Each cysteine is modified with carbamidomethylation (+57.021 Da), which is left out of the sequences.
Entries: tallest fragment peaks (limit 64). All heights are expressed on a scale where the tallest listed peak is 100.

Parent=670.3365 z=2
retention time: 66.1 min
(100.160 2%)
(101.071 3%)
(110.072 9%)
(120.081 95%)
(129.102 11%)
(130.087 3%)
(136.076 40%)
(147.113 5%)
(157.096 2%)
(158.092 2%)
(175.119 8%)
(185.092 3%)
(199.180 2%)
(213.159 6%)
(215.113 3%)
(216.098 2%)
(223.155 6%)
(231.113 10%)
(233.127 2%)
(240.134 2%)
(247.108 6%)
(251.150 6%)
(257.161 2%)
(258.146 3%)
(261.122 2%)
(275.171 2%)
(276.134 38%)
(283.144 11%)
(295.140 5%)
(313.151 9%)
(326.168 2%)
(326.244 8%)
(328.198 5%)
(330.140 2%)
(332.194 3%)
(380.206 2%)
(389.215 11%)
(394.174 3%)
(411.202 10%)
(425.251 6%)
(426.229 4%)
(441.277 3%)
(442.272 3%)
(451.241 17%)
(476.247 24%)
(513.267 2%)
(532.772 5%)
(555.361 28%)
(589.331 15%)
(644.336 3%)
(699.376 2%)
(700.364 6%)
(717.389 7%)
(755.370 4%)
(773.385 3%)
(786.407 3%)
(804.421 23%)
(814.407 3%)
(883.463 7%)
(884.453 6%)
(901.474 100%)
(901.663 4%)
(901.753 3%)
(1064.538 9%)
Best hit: AGFYPSQLSGGQK
Reliability: almost certain
Mods: none
Molecular formula: C60H90N16O19
Calculated mass: 1338.6568 Da
Precursor mass error: +1.2 ppm
Matched intensity: 74%
Backbone bonds with an ion: 10 of 12
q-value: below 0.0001
Protein: Cell division ATP-binding protein FtsE (metN, A0AAI8QI11)
Location: 131-143
Neutral mass: 1338.658 Da
Order not fixed by the main ion series: A1-F3
Peak labels:
(100.160 2%) "n/a"
(101.071 3%) "a2+"
(110.072 9%) "n/a"
(120.081 95%) "Imm-F"
(129.102 11%) "y1-H2O+"
(130.087 3%) "y1-NH3+"
(136.076 40%) "Imm-Y"
(147.113 5%) "y1+"
(157.096 2%) "int. PS-CO"
(158.092 2%) "n/a"
(175.119 8%) "n/a"
(185.092 3%) "int. PS"
(199.180 2%) "n/a"
(213.159 6%) "n/a"
(215.113 3%) "n/a"
(216.098 2%) "int. SQ"
(223.155 6%) "n/a"
(231.113 10%) "n/a"
(233.127 2%) "int. YP-CO"
(240.134 2%) "n/a"
(247.108 6%) "n/a"
(251.150 6%) "n/a"
(257.161 2%) "y2-H2O+"
(258.146 3%) "y2-NH3+"
(261.122 2%) "int. YP"
(275.171 2%) "y2+"
(276.134 38%) "b3+"
(283.144 11%) "n/a"
(295.140 5%) "int. PSQ-H2O"
(313.151 9%) "int. PSQ"
(326.168 2%) "n/a"
(326.244 8%) "n/a"
(328.198 5%) "n/a"
(330.140 2%) "int. SGGQ"
(332.194 3%) "y3+"
(380.206 2%) "n/a"
(389.215 11%) "y4+"
(394.174 3%) "n/a"
(411.202 10%) "n/a"
(425.251 6%) "n/a"
(426.229 4%) "n/a"
(441.277 3%) "n/a"
(442.272 3%) "n/a"
(451.241 17%) "y9++"
(476.247 24%) "y5+"
(513.267 2%) "int. PSQLS"
(532.772 5%) "y10++"
(555.361 28%) "n/a"
(589.331 15%) "y6+"
(644.336 3%) "n/a"
(699.376 2%) "y7-H2O+"
(700.364 6%) "y7-NH3+"
(717.389 7%) "y7+"
(755.370 4%) "n/a"
(773.385 3%) "n/a"
(786.407 3%) "y8-H2O+"
(804.421 23%) "y8+"
(814.407 3%) "n/a"
(883.463 7%) "y9-H2O+"
(884.453 6%) "y9-NH3+"
(901.474 100%) "y9+"
(901.663 4%) "n/a"
(901.753 3%) "n/a"
(1064.538 9%) "y10+"

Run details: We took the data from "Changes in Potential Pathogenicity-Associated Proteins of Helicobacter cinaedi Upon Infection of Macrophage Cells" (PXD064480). Organism: Helicobacter cinaedi CCUG 18818 = ATCC BAA-847. Conditions of this sample: strain: ATCC BAA-847. For digestion, trypsin was used. The instrument used was Q Exactive HF.